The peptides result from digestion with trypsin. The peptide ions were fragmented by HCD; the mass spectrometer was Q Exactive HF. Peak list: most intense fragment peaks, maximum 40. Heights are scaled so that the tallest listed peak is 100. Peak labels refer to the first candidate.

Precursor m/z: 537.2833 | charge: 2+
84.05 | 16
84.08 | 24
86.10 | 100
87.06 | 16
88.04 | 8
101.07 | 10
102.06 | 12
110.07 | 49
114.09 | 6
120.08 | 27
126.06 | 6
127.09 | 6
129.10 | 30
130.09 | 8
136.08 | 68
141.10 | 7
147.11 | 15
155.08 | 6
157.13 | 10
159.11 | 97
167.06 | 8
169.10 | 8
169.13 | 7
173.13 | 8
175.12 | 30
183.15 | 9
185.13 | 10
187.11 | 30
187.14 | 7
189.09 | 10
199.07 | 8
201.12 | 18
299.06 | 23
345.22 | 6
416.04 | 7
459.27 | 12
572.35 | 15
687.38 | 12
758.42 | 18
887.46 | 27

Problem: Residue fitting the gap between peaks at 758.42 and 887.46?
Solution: The gap equals 129.04 and corresponds to glutamate (E), which has a residue mass of 129.04.

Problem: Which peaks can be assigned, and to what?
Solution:
175.12,y1 +R
345.22,y3 +GL
459.27,y4 +N
572.35,y5 +I
687.38,y6 +D
758.42,y7 +A
887.46,y8 +E
187.11,b2 +SV
169.10,b2-H2O
159.11,a2
84.05,imm E-H2O
86.10,imm L/I
87.06,imm N
88.04,imm D
102.06,imm E

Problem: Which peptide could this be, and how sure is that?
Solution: SVEADINGLR (confident)

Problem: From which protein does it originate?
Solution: Keratin, type I cytoskeletal 24 (KRT24, Q2M2I5), residues 243 to 252; number of other genes with the same peptide: 6.